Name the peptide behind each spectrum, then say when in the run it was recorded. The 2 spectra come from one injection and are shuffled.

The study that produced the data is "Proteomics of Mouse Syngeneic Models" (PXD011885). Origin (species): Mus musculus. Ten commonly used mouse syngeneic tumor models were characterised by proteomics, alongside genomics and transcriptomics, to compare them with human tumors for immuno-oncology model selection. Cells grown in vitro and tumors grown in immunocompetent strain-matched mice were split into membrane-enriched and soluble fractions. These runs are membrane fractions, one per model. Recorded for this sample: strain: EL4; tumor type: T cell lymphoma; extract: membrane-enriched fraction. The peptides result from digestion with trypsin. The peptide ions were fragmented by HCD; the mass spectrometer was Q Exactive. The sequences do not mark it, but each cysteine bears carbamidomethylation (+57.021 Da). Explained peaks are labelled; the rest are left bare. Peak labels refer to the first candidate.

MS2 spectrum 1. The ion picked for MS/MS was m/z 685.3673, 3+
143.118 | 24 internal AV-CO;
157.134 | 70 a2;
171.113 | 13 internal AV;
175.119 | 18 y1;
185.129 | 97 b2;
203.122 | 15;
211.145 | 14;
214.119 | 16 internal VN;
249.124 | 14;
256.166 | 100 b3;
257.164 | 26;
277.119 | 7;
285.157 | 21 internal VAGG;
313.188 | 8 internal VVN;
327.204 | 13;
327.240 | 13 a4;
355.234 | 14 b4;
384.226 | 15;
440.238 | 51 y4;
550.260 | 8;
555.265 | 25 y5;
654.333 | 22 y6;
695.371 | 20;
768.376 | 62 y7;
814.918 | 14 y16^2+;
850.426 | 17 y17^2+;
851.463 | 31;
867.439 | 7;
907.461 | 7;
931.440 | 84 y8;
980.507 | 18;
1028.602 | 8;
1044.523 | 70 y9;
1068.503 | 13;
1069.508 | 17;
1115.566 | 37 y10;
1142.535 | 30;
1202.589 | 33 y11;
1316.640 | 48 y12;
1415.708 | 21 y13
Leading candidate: ALAVAGGVVNSALYNVDAGHR
Certainty: 99%
Recorded at 91.6 min

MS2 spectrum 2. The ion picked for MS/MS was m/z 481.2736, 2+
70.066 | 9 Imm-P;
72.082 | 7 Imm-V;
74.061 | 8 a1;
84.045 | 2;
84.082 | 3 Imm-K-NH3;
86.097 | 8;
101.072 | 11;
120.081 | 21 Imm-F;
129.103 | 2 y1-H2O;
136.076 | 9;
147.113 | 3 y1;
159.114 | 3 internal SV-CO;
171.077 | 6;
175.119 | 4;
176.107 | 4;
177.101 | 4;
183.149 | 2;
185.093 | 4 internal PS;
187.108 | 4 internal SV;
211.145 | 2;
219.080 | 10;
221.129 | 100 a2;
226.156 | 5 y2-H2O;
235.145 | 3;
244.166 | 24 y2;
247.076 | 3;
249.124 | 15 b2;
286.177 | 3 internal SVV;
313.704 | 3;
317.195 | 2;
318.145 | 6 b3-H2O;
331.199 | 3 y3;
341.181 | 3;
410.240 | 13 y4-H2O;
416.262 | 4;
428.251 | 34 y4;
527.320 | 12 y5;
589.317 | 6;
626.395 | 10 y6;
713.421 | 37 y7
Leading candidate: TFSVVPSPK
Certainty: 99%
Recorded at 63.4 min